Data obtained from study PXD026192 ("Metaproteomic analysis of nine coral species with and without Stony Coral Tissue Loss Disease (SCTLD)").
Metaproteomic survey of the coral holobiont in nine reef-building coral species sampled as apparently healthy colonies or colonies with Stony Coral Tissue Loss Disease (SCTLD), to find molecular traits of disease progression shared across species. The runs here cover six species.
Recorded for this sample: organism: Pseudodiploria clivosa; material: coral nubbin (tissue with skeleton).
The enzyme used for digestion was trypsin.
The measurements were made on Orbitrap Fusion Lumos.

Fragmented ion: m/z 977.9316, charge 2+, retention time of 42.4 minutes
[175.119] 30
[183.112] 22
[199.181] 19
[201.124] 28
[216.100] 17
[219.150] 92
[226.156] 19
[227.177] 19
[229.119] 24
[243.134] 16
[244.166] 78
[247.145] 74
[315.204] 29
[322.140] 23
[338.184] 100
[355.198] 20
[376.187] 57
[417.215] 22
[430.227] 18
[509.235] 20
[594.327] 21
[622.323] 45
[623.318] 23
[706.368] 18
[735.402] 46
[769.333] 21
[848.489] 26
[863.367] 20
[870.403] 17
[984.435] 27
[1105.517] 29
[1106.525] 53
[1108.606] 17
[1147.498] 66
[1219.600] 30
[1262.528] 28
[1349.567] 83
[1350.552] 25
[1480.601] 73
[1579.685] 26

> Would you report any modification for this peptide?
No, nothing to report.

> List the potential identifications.
FVEVMSDYNTTQSDYR [99%]

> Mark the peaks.
175.12: y1+ | 201.12: VE-CO internal | 216.10: NT internal | 219.15: a2+ | 229.12: VE internal | 247.15: b2+ | 338.18: y2+ | 376.19: b3+ | 870.40: y7+ | 984.44: y8+ | 1147.50: y9+ | 1262.53: y10+ | 1349.57: y11+ | 1480.60: y12+ | 1579.69: y13+

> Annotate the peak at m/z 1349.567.
For m/z 1349.567, the assignment is y11+: the last 11 residues (SDYNTTQSDYR), charge 1+.

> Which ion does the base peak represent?
Assignment for m/z 338.184: y2+, i.e. the last 2 residues (YR), charge 1+.